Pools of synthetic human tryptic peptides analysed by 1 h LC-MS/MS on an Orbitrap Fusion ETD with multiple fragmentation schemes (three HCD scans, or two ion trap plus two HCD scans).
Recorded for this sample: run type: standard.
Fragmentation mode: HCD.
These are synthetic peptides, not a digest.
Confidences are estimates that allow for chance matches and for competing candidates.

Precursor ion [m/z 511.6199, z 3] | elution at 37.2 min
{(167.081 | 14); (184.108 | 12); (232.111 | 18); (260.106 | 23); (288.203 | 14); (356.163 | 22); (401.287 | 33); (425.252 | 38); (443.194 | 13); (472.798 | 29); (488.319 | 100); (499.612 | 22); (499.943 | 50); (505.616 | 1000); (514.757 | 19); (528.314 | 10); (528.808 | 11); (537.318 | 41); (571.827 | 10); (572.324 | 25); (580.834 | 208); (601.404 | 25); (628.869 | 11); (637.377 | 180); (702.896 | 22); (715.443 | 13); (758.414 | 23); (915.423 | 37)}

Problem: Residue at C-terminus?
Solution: Arginine, written R.

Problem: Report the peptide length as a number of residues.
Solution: Its length is 13 residues.

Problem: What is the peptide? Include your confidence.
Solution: QMLSEKTNLSLLR (prob. 99%)

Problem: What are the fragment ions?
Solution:
232.111	a2
260.106	b2
288.203	y2
356.163	b3-17
401.287	y3
425.252	y11^3
443.194	b4-17
472.798	y8^2
488.319	y4
505.616	p-18^3
514.757	b9-17^2
528.314	y9-18^2
528.808	y9-17^2
537.318	y9^2
571.827	y10-18^2
572.324	y10-17^2
580.834	y10^2
601.404	y5
628.869	y11-17^2
637.377	y11^2
702.896	y12^2
715.443	y6
915.423	b8-17